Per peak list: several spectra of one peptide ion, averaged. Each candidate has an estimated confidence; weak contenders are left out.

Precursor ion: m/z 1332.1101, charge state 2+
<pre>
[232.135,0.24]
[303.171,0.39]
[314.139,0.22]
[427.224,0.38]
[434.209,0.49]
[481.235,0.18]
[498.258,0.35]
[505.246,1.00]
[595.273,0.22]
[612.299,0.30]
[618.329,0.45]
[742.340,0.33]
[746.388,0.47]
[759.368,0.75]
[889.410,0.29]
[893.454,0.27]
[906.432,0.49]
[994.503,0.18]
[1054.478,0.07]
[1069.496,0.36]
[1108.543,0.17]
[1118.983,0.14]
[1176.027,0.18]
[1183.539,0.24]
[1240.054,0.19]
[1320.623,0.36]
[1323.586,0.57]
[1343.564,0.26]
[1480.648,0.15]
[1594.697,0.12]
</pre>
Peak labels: 232.135 = y2 +GR | 303.171 = y3 +A | 434.209 = y4 +M | 505.246 = y5 +A | 618.329 = y6 +I | 746.388 = y7 +Q | 893.454 = y8 +F | 994.503 = y9 +T | 1108.543 = y10 +N | 1320.623 = y12 +PD | 1480.648 = y13 +C[+57.0215] | 1594.697 = y14 +N | 1118.983 = y19^2 | 314.139 = b4 | 427.224 = b5 +I | 498.258 = b6 +A | 612.299 = b7 +N | 759.368 = b8 +F | 906.432 = b9 +F | 1069.496 = b10 +Y | 1183.539 = b11 +N | 1343.564 = b12 +C[+57.0215] | 481.235 = b6-NH3 | 595.273 = b7-NH3 | 742.340 = b8-NH3 | 889.410 = b9-NH3 | 1323.586 = p-NH3^2
Candidates, best first:
* NAGAIANFFYNC[+57.0215]PDNTFQIAMAGR	0.99
Modifications: carbamidomethylation on C12; Elemental formula: C117H171N33O35S2; Monoisotopic mass: 2662.2057 Da; Bond coverage: 18 of 23; Order not fixed by the main ion series: N1-A4, P13-D14, G23-R24

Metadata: This one is from Zea mays. Spectra were acquired by CID fragmentation.